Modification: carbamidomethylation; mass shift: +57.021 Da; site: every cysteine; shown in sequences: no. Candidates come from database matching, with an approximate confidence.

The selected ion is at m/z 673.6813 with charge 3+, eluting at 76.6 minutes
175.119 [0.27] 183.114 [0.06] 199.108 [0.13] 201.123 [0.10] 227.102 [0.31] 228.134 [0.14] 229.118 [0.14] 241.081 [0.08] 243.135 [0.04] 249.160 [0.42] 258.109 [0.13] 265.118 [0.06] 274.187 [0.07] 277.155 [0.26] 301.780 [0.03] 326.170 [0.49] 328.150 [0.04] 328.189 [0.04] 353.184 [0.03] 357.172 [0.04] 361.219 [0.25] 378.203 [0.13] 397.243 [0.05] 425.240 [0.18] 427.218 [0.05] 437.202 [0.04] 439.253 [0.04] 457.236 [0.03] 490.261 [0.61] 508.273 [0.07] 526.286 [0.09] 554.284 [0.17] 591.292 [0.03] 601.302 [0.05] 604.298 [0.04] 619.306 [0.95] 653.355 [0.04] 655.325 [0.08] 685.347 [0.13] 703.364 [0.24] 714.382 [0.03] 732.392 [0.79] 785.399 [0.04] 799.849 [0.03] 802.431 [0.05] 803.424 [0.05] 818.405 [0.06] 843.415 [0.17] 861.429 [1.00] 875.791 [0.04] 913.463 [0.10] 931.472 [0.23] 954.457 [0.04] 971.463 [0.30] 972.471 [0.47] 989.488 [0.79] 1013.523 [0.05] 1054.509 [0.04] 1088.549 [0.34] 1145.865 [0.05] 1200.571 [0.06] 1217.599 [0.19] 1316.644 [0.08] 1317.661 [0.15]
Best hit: IYTPEVVEVQELEESVR
Assignment confidence: secure
Chemical formula: C89H143N21O32 | Calculated mass: 2018.0208 Da | Mass error: +0.6 ppm | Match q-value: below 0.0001 | Source protein: Deoxyuridine 5'-triphosphate nucleotidohydrolase (SMACR_04883, A0A8S8ZXY1) | Residues: 186-202 | Species: Sordaria macrospora
Assigned peaks: 175.119 -> y1, 274.187 -> y2, 361.219 -> y3, 490.261 -> y4, 619.306 -> y5, 732.392 -> y6, 861.429 -> y7, 989.488 -> y8, 1088.549 -> y9, 1217.599 -> y10, 277.155 -> b2, 378.203 -> b3, 604.298 -> b5, 703.364 -> b6, 802.431 -> b7, 931.472 -> b8, 601.302 -> y5-H2O, 714.382 -> y6-H2O, 843.415 -> y7-H2O, 972.471 -> y8-NH3, 1200.571 -> y10-NH3, 685.347 -> b6-H2O, 913.463 -> b8-H2O, 249.160 -> a2, 199.108 -> int(TP), 201.123 -> int(EV-CO), 227.102 -> int(PE), 228.134 -> int(VQ), 229.118 -> int(EV), 243.135 -> int(EL), 258.109 -> int(QE), 265.118 -> int(YT), 326.170 -> int(PEV), 328.150 -> int(TPE), 328.189 -> int(EVV), 425.240 -> int(PEVV), 427.218 -> int(TPEV), 554.284 -> int(PEVVE)

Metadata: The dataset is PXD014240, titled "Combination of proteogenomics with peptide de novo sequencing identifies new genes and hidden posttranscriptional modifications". Sampled organism(s): Sordaria macrospora. Digestion enzyme: trypsin.